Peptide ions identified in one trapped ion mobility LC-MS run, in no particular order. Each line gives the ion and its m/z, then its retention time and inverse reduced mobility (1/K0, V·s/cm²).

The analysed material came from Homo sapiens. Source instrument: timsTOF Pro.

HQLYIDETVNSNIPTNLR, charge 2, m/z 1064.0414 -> 1/K0 1.201, RT 59.1 min
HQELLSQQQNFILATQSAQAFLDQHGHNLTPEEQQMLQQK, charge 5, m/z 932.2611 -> 1/K0 1.104, RT 82.5 min
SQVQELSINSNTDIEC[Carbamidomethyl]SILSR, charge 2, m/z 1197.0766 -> 1/K0 1.279, RT 72.3 min
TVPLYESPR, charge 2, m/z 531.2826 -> 1/K0 0.882, RT 36.9 min
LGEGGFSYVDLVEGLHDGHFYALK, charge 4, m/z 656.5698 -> 1/K0 0.907, RT 89.2 min
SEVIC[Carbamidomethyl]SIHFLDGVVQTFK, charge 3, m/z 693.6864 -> 1/K0 0.957, RT 90.2 min
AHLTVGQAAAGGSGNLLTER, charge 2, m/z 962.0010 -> 1/K0 1.146, RT 45.4 min
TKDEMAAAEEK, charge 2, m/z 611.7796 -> 1/K0 0.907, RT 12.5 min
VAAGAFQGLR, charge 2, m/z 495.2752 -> 1/K0 0.814, RT 39.7 min
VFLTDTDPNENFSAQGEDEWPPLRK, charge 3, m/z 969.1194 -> 1/K0 1.034, RT 72.5 min
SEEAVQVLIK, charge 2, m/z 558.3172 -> 1/K0 0.897, RT 48.1 min
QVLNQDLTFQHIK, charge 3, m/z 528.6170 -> 1/K0 0.825, RT 49.2 min
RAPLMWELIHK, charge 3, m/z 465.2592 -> 1/K0 0.777, RT 54.8 min
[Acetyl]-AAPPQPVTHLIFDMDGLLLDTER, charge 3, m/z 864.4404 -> 1/K0 1.045, RT 110.2 min
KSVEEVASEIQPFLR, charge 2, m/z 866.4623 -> 1/K0 1.100, RT 69.5 min
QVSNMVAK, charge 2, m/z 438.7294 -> 1/K0 0.820, RT 17.4 min
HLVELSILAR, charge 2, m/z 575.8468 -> 1/K0 0.925, RT 57.8 min
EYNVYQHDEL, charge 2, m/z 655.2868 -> 1/K0 0.941, RT 43.6 min
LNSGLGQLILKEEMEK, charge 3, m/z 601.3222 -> 1/K0 0.841, RT 64.6 min
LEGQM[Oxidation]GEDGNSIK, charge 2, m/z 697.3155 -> 1/K0 0.953, RT 22.0 min
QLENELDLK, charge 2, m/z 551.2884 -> 1/K0 0.913, RT 44.4 min
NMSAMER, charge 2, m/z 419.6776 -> 1/K0 0.765, RT 15.1 min
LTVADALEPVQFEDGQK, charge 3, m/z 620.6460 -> 1/K0 0.880, RT 74.0 min
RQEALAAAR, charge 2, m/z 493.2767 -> 1/K0 0.831, RT 4.6 min
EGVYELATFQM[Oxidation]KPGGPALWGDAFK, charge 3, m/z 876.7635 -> 1/K0 1.000, RT 83.4 min
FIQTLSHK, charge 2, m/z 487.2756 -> 1/K0 0.852, RT 22.9 min
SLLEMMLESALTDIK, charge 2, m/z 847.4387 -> 1/K0 1.107, RT 110.4 min
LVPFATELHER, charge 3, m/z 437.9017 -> 1/K0 0.789, RT 48.8 min
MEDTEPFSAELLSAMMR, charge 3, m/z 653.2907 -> 1/K0 0.959, RT 98.0 min
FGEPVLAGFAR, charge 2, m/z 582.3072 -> 1/K0 0.912, RT 65.2 min
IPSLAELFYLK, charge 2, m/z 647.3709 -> 1/K0 0.972, RT 97.8 min
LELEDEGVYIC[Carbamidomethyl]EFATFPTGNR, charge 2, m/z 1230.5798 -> 1/K0 1.301, RT 92.8 min
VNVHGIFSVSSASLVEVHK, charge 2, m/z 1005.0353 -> 1/K0 1.299, RT 61.2 min
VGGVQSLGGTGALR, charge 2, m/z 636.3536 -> 1/K0 0.937, RT 42.4 min
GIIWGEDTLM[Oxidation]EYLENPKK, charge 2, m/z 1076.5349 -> 1/K0 1.261, RT 81.5 min
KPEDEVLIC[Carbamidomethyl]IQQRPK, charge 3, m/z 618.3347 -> 1/K0 0.892, RT 42.8 min
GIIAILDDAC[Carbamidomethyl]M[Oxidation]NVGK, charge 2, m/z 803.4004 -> 1/K0 1.078, RT 75.4 min
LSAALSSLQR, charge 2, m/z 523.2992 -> 1/K0 0.857, RT 41.6 min
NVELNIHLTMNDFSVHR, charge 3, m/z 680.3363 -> 1/K0 0.915, RT 67.7 min
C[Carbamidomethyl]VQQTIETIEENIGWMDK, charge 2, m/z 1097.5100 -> 1/K0 1.245, RT 94.3 min
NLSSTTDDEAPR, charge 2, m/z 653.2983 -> 1/K0 0.940, RT 24.0 min
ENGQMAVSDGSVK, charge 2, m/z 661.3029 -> 1/K0 0.946, RT 26.2 min
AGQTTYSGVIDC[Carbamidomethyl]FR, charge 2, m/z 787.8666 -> 1/K0 1.033, RT 56.7 min
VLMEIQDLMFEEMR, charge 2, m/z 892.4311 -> 1/K0 1.118, RT 97.4 min
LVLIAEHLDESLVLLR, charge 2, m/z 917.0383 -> 1/K0 1.209, RT 90.3 min
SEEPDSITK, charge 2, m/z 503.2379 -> 1/K0 0.843, RT 20.5 min
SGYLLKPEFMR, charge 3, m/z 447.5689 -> 1/K0 0.801, RT 54.6 min
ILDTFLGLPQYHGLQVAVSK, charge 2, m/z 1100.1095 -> 1/K0 1.300, RT 83.9 min
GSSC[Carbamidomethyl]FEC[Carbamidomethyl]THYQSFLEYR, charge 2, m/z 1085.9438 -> 1/K0 1.202, RT 58.1 min
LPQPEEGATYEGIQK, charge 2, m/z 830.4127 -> 1/K0 1.052, RT 42.8 min
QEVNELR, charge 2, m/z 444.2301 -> 1/K0 0.822, RT 18.6 min
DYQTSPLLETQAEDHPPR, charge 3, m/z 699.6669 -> 1/K0 0.955, RT 47.9 min
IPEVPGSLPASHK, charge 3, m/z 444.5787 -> 1/K0 0.785, RT 40.4 min
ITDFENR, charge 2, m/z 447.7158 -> 1/K0 0.792, RT 24.6 min
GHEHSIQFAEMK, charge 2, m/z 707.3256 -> 1/K0 0.992, RT 27.8 min
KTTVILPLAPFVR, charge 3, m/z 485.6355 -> 1/K0 0.817, RT 75.6 min
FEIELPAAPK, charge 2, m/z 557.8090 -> 1/K0 0.897, RT 66.4 min
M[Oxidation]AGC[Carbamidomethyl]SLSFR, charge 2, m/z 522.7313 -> 1/K0 0.851, RT 33.6 min
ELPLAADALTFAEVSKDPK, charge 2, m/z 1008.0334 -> 1/K0 1.331, RT 80.2 min
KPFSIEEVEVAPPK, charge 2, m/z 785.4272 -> 1/K0 1.069, RT 54.4 min
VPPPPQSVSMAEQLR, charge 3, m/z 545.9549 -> 1/K0 0.851, RT 52.3 min
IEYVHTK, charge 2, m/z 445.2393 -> 1/K0 0.802, RT 15.8 min